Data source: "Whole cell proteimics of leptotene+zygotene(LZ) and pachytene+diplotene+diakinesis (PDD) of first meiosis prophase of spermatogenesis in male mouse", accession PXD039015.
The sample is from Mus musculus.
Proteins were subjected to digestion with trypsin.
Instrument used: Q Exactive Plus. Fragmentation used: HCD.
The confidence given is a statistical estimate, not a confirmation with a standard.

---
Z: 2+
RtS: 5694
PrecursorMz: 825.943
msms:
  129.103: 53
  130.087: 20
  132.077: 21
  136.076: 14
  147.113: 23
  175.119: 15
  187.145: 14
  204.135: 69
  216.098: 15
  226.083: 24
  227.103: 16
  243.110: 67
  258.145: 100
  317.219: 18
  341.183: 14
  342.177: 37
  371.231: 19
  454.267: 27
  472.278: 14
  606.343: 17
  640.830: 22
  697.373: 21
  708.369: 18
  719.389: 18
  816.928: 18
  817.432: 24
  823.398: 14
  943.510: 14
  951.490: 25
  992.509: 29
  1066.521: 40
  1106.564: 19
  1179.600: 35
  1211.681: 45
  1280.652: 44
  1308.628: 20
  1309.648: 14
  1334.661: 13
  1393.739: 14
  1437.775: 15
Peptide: SGILTLDKDYNNIGK (confidence 99%)
Mods: none | Formula: C72H119N19O25 | Calculated mass: 1649.8625 Da | Share of listed intensity explained: 66% | Backbone bonds with an ion: 10 of 14 | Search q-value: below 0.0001 | Protein: Protein strawberry notch homolog 1 (Sbno1, Q689Z5) | Residues: 1088-1102 | Species: Mus musculus | Observed mass: 1649.871 Da
What each peak is:
* 147.113 = y1 +K
* 204.135 = y2 +G
* 317.219 = y3 +I
* 708.369 = y6 +YNN
* 823.398 = y7 +D
* 951.490 = y8 +K
* 1066.521 = y9 +D
* 1179.600 = y10 +L
* 1280.652 = y11 +T
* 640.830 = y11^2
* 1393.739 = y12 +L
* 697.373 = y12^2
* 258.145 = b3 +SGI
* 371.231 = b4 +L
* 472.278 = b5 +T
* 943.510 = b9
* 1334.661 = b12 +YNN
* 129.103 = y1-18
* 130.087 = y1-17
* 454.267 = b5-18
* 816.928 = precursor-18^2
* 817.432 = precursor-17^2
* 342.177 = internal NNI
* 136.076 = immonium Y